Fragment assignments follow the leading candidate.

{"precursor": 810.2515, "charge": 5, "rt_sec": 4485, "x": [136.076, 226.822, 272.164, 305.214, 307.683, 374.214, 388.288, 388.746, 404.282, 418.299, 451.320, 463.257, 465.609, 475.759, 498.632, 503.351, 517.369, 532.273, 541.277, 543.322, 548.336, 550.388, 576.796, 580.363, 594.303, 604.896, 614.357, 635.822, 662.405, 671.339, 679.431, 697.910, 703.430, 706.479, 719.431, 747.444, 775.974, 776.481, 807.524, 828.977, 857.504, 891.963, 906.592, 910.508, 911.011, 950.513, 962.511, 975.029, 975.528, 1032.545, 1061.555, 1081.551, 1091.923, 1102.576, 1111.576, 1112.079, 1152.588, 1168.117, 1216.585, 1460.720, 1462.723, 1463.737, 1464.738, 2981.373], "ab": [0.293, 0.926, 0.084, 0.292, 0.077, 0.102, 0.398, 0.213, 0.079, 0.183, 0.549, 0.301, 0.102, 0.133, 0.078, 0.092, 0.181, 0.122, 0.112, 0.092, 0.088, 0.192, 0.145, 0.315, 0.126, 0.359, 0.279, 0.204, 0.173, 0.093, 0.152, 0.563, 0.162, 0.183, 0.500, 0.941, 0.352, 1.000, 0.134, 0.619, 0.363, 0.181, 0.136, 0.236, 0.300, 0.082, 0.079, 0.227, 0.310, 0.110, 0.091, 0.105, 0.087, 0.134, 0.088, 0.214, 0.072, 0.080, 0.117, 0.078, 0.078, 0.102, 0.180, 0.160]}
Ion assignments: y1 +K(tmtpro) at 451.320, y2 +E at 580.363, y3 +V at 679.431, y4 +P at 776.481, y4²⁺ at 388.746, y5²⁺ +K(tmtpro) at 604.896, y6²⁺ +D at 662.405, y7²⁺ +N at 719.431, y8²⁺ +I at 775.974, y9²⁺ +Y at 857.504, b1 +(tmtpro)-I at 418.299, b2 +V at 517.369, b4 +GE at 703.430, b7 +SGD at 962.511, b8²⁺ +K(tmtpro) at 697.910, b9²⁺ +V at 747.444, b10²⁺ +Y at 828.977, b11²⁺ +Y at 910.508, b12²⁺ +E at 975.029, b15-NH3²⁺ at 1102.576, int DK(tmtpro) at 548.336, imm(Y) at 136.076, cleaved tag at 305.214, b11²⁺ iso1 at 911.011, b12²⁺ iso1 at 975.528
Peptide matches:
- (tmtpro)-IVGESGDK(tmtpro)VYYENGTLYINDK(tmtpro)PVEK(tmtpro)	high
Modifications: a TMTpro tag on the N-terminus, a TMTpro tag on K8, a TMTpro tag on K21 and a TMTpro tag on K25; Calculated monoisotopic mass: 4046.2358 Da; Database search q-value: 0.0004; Protein: Signal peptidase I (lepB, Q6MPK1); Residues: 105-129; Neutral mass: 4046.221 Da; Order not shown by the fragments: G3-E4, S5-D7, N13-L16
Looks chimeric with: (tmtpro)-SQTLDTMAEGSVVTGVVK(tmtpro)/3 at m/z 810.78, with y2 at 550.388, y4 at 706.479, y5 at 807.524, y6 at 906.592, b6 at 950.513, b7 at 1081.551, b8 at 1152.588

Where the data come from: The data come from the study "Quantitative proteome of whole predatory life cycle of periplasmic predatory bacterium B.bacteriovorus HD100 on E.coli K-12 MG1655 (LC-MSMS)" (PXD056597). The biological source of the sample is Bdellovibrio bacteriovorus HD100. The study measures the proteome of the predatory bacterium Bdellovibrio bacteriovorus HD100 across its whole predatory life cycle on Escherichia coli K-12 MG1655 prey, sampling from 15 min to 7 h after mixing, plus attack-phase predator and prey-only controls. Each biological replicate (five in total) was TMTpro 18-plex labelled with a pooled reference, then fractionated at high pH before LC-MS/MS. Protease used: trypsin. Instrument | Orbitrap Fusion Lumos.